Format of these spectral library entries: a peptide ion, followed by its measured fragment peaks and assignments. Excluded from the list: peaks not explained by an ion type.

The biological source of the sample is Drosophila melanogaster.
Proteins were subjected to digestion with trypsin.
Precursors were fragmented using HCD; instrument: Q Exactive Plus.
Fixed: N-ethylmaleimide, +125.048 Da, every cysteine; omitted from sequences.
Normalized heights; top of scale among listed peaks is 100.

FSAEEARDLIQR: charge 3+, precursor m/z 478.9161
101.071(2) "imm. Q"
102.055(3) "imm. E"
112.087(2) "imm. R-NH3"
120.081(98) "imm. F"
158.093(2) "y1-NH3+"
175.119(13) "y1+"
207.113(23) "a2+"
217.097(5) "b2-H2O+"
235.108(10) "b2+"
286.151(2) "y2-NH3+"
288.134(2) "b3-H2O+"
303.178(2) "y2+"
416.262(2) "y3+"
436.259(11) "y7++"
500.781(8) "y8++"
529.346(4) "y4+"
556.297(2) "y9-H2O++"
565.302(18) "y9++"
592.310(2) "y10-NH3++"
600.820(77) "y10++"
635.332(7) "y11-H2O++"
644.336(100) "y11++"
Match confidence: confident

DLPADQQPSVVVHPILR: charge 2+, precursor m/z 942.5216
141.102(2) "PA-CO internal"
169.097(2) "PA internal"
175.119(6) "y1+"
201.123(3) "a2+"
229.119(2) "b2+"
244.093(3) "DQ internal"
257.125(3) "QQ internal"
284.124(18) "PAD internal"
288.203(4) "y2+"
326.171(4) "b3+"
372.151(2) "DQQ internal"
412.183(15) "PADQ internal"
498.340(39) "y4+"
512.238(3) "b5+"
540.242(30) "PADQQ internal"
558.849(3) "y10++"
613.873(2) "y11-H2O++"
614.368(2) "y11-NH3++"
622.284(2) "b6-H2O+"
635.399(21) "y5+"
640.293(5) "b6+"
677.904(2) "y12-H2O++"
678.396(6) "y12-NH3++"
686.906(6) "y12++"
734.467(12) "y6+"
740.358(2) "a7+"
744.422(4) "y13++"
750.344(3) "b7-H2O+"
751.328(3) "b7-NH3+"
768.353(11) "b7+"
819.953(9) "y15-NH3++"
828.465(67) "y15++"
833.536(13) "y7+"
885.006(7) "y16++"
932.607(3) "y8+"
934.011(4) "prec-NH3++"
1019.638(4) "y9+"
1116.689(100) "y10+"
1227.724(2) "y11-NH3+"
1244.750(13) "y11+"
1355.780(3) "y12-NH3+"
1372.811(6) "y12+"
1386.704(8) "b13+"
1487.837(5) "y13+"
1558.874(3) "y14+"
1655.930(2) "y15+"
Match confidence: confident

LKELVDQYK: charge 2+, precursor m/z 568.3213
84.081(14) "imm. K-NH3"
86.097(18) "imm. L/I"
101.071(3) "imm. Q"
102.056(2) "imm. E"
129.102(100) "y1-H2O+"
130.087(3) "y1-NH3+"
136.076(5) "imm. Y"
147.113(6) "y1+"
215.139(1) "EL-CO internal"
225.160(3) "b2-NH3+"
242.186(17) "b2+"
243.134(1) "EL internal"
244.093(2) "DQ internal"
310.176(3) "y2+"
343.161(1) "VDQ internal"
353.219(2) "b3-H2O+"
371.229(10) "b3+"
420.225(3) "y3-H2O+"
421.209(3) "y3-NH3+"
438.234(6) "y3+"
484.313(2) "b4+"
503.268(4) "y8-NH3++"
511.780(25) "y8++"
553.262(9) "y4+"
559.317(2) "prec-H2O++"
559.811(2) "prec-NH3++"
583.382(1) "b5+"
652.331(9) "y5+"
698.407(1) "b6+"
765.414(17) "y6+"
876.446(6) "y7-H2O+"
894.457(45) "y7+"
1022.551(2) "y8+"
Match confidence: confident

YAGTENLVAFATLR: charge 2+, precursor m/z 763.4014
120.081(38) "imm. F"
136.076(100) "imm. Y"
175.119(47) "y1+"
207.113(41) "a2+"
235.108(28) "b2+"
292.129(21) "b3+"
375.166(16) "b4-H2O+"
389.251(13) "y3+"
460.288(22) "y4+"
607.357(34) "y5+"
678.394(88) "y6+"
777.461(95) "y7+"
890.548(28) "y8+"
1004.589(49) "y9+"
1133.630(26) "y10+"
1291.702(33) "y12+"
Match confidence: confident